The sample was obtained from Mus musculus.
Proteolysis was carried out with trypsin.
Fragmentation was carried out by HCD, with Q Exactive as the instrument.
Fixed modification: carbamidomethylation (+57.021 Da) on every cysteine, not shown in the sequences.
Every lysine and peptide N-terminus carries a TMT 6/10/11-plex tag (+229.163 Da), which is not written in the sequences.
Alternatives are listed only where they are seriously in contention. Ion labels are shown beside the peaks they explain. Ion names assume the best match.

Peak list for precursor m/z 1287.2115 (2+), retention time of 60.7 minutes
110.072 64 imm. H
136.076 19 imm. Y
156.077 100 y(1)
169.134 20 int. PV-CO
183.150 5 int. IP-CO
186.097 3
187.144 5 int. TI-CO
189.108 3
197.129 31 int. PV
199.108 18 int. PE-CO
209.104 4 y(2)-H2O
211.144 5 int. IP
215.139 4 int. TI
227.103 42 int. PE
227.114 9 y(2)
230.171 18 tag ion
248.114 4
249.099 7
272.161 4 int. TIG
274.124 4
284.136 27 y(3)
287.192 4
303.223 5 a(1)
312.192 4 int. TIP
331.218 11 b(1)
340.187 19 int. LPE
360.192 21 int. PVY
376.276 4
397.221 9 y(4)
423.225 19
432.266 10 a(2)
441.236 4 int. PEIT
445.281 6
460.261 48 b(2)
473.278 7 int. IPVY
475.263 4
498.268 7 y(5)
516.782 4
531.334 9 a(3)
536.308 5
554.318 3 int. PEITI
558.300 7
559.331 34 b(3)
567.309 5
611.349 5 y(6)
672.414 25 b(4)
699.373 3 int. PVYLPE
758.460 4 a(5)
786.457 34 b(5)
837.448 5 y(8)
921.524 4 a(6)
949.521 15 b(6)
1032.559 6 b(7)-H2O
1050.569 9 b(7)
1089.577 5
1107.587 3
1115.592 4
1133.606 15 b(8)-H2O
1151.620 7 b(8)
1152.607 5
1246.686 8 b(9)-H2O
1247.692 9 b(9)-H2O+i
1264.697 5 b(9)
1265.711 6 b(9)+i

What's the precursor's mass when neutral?
From (m/z − 1.00728) × 2 we get 2572.408 Da.

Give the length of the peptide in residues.
A total of 21 residues.

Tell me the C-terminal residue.
Histidine, symbol H.

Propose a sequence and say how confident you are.
TEVLNYTTIPVYLPEITIGAH, confident, 99%

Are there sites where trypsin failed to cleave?
None.

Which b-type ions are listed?
b1, b2, b3, b4, b5, b6, b7, b8 and b9.

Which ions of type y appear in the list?
y1, y2, y3, y4, y5, y6 and y8.

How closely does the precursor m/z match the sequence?
The error is +3.6 ppm relative to the theoretical m/z of 1287.2068.